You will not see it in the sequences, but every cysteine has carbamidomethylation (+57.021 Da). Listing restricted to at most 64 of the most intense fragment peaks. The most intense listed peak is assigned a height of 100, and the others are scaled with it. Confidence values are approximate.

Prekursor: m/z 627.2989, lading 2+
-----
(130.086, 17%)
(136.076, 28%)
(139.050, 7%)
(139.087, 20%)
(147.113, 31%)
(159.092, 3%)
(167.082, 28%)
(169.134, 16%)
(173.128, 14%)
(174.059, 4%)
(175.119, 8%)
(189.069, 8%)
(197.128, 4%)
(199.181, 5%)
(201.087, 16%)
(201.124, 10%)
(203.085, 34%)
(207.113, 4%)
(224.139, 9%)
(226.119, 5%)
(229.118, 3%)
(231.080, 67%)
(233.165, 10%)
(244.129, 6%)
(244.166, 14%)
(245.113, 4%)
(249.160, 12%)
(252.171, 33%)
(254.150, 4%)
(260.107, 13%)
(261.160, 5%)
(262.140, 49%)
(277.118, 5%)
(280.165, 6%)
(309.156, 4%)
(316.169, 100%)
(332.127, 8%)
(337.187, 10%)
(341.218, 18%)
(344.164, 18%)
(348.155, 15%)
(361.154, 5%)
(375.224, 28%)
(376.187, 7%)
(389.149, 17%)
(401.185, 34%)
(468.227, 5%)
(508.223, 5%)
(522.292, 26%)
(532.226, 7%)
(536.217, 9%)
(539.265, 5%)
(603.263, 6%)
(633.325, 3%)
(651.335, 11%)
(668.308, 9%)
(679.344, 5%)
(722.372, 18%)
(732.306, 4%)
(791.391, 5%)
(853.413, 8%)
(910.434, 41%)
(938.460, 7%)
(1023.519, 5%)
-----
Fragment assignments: 147.113 [y1]; 262.140 [y2]; 375.224 [y3]; 522.292 [y4]; 651.335 [y5]; 722.372 [y6]; 853.413 [y7]; 910.434 [y8]; 1023.519 [y9]; 174.059 [b1]; 231.080 [b2]; 344.164 [b3]; 401.185 [b4]; 532.226 [b5]; 603.263 [b6]; 732.306 [b7]; 130.086 [y1-NH3]; 244.129 [y2-H2O]; 245.113 [y2-NH3]; 633.325 [y5-H2O]; 203.085 [a2]; 316.169 [a3]; 189.069 [int. GM]; 201.087 [int. AE]; 201.124 [int. LD-CO]; 229.118 [int. LD]; 233.165 [int. FL-CO]; 260.107 [int. GMA]; 261.160 [int. FL]; 277.118 [int. EF]; 332.127 [int. MAE]; 348.155 [int. AEF]; 376.187 [int. FLD]; 389.149 [int. GMAE]
Call: [+42.0106]-MGIGMAEFLDK
P(correct): 99%
PTMs: acetylation on the N-terminus
Monoisotopic mass: 1252.5832 Da
Bonds covered: 10 of 10
Source protein: Squalene synthase (FDFT1, P37268)
Position in protein: 150-160
Species: Homo sapiens
Neutral mass: 1252.583 Da
Stretches of unproven order: none

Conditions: The sample comes from Homo sapiens. The sample: clinical group: histologically normal; time: fetal; material: ovary; extract: SDS-PAGE gel protein fractionation; method: gel fractionation, LTQ Orbitrap Velos; fraction: 15. For digestion, trypsin was used. Fragmented using HCD.